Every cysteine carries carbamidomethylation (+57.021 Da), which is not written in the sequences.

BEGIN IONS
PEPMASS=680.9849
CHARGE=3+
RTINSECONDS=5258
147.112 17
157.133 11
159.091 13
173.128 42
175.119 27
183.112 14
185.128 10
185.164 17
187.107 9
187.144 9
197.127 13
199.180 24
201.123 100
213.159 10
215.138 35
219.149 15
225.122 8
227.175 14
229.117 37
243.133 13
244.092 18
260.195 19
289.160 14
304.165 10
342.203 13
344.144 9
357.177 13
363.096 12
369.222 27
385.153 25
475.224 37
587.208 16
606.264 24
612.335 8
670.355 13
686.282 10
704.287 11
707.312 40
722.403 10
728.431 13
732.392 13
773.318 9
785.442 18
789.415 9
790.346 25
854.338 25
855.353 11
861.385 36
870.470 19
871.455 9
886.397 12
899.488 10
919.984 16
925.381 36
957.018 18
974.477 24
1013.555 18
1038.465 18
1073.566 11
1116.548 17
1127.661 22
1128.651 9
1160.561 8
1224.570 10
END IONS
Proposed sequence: ELCSDVISVLAM(ox)TMGENR, almost certain
PTMs: oxidation on M12 | Chemical formula: C82H141N23O31S3 | Theoretical neutral mass: 2039.9326 Da | Matched intensity: 39% | Precursor neutral mass: 2039.933 Da
Labelled peaks: 175.119: y1+; 215.138: a2+; 225.122: b2-H2O+; 243.133: b2+; 289.160: y2+; 363.096: int. CSD; 385.153: b3-H2O+; 475.224: y4+; 587.208: b5-H2O+; 606.264: y5+; 686.282: b6-H2O+; 704.287: b6+; 707.312: y6+; 790.346: y7-CH4SO+; 854.338: y7+; 861.385: y8-CH4SO+; 886.397: b8-H2O+; 925.381: y8+; 1038.465: y9+; 1116.548: b10+; 1160.561: y11-CH4SO+; 1224.570: y11+

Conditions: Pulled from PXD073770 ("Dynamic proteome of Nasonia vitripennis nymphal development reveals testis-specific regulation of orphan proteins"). organism=Nasonia vitripennis. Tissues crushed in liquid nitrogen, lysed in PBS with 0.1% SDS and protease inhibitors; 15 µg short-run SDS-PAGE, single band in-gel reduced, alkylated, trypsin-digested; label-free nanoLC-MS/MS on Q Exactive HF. Protein cleavage by trypsin. The peptides were measured on Q Exactive HF.